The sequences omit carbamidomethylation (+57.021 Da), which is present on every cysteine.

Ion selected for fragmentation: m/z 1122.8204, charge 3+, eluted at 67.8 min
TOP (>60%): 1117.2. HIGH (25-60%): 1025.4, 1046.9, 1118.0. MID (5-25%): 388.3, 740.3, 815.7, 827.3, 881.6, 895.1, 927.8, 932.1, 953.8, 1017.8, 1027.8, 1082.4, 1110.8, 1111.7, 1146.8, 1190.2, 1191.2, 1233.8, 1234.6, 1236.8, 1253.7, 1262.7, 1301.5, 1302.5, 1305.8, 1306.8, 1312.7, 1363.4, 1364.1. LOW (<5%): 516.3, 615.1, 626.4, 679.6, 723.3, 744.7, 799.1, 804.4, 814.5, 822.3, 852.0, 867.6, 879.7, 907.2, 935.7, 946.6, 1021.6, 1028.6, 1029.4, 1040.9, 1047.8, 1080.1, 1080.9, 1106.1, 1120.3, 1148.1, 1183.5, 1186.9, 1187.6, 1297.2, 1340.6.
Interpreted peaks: {"1117.2": "precursor-H2O³⁺", "1046.9": "y30³⁺", "1363.4": "y26²⁺", "1305.8": "y25²⁺", "1190.2": "y22²⁺", "1027.8": "y29³⁺", "1233.8": "y23²⁺", "1082.4": "y20²⁺", "388.3": "y4", "740.3": "b7-NH3", "1312.7": "b25²⁺", "827.3": "b8-NH3", "1146.8": "y21²⁺", "852.0": "y16²⁺", "516.3": "y5", "814.5": "y8"}
Proposed sequence: QTGPEEDSGSSEEESDSEEEAETLAQVKPSGK
Reliability: 90%
Modified residues: none
Monoisotopic mass: 3365.4390 Da
Error: +0.1 ppm
Share of listed intensity explained: 41%
Backbone bonds with an ion: 13 of 31
Protein: Treacle protein (TCOF1, Q13428)
Location: 861-892
Specificity: one end was not made by the enzyme
Order not shown by the fragments: Q1-T2, P4-E6, S8-G9, E13-D16, S17-L24, Q26-V27, P29-K32

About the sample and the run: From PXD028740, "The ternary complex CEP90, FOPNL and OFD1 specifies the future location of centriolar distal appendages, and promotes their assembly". The sample was sourced from Homo sapiens. Conditions of this sample: strain: HEK293 Flp-In T-REx; material: centrosome-nucleus complexes; extract: streptavidin pull-down (BioID). Protease: trypsin. These are CID spectra acquired on Orbitrap Fusion. Fragments were measured at unit resolution, so match them within 0.5 m/z.